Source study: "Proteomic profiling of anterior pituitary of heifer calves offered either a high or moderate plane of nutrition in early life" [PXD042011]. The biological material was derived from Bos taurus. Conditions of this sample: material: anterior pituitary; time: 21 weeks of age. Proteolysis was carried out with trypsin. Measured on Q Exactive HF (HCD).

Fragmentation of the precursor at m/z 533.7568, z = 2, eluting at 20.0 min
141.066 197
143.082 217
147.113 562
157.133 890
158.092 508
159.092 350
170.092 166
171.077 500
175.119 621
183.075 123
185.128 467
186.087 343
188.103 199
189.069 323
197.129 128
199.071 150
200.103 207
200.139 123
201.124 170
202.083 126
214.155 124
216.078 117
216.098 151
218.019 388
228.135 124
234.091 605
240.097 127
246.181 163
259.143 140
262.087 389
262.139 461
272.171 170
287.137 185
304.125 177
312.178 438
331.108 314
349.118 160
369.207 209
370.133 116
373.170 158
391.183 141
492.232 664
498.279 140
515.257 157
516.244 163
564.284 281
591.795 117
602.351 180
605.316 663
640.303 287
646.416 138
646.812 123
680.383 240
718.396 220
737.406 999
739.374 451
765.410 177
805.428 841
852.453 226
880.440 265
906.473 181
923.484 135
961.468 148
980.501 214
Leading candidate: C(+57.02)TSIITEDK
Conf.: 99%
PTMs: carbamidomethylation on C1
Calculated monoisotopic mass: 1065.5012 Da
Precursor mass error: -2.0 ppm
Share of listed intensity explained: 29%
Source protein: Acid ceramidase (ASAH1, Q17QB3)
Neutral mass: 1065.499 Da
Residues whose order the peaks leave open: none
Ion assignments:
147.113	y1
234.091	a2
262.087	b2
262.139	y2
331.108	b3-H2O
349.118	b3
373.170	y3-H2O
391.183	y3
492.232	y4
605.316	y5
718.396	y6
805.428	y7
906.473	y8